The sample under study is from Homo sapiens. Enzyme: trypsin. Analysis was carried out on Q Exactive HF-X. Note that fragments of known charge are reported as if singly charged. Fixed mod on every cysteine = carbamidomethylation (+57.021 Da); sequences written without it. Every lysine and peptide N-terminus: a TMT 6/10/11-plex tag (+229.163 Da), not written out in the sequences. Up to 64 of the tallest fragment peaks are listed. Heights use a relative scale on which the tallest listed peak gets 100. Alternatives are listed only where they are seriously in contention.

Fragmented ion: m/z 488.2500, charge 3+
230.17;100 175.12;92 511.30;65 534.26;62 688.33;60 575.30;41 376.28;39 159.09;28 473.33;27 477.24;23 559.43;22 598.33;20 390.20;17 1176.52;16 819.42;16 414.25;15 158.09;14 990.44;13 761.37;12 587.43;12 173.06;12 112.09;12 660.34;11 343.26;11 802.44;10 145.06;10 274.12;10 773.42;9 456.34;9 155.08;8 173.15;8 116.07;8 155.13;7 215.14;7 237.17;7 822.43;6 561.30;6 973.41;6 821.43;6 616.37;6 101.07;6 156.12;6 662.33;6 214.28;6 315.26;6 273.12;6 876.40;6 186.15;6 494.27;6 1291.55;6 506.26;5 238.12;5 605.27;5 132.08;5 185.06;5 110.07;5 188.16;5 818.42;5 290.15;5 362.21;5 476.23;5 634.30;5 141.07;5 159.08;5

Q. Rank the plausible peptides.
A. CSGPGLSPGM[+15.9949]VR
Estimated probability: 0.98
Other possibilities: none

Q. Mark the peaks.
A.
175.12: y1
575.30: y5
662.33: y6
390.20: b1
477.24: b2
534.26: b3
688.33: b5
158.09: y1-NH3
414.25: y4-CH4SO
511.30: y5-CH4SO
598.33: y6-CH4SO
362.21: a1
506.26: a3
660.34: a5
112.09: imm. R-NH3
230.17: intact tag

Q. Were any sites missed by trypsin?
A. Count: 0.

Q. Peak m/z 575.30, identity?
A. Ion y5 is the peak at m/z 575.30: the last 5 residues (PGMVR), charge 1+.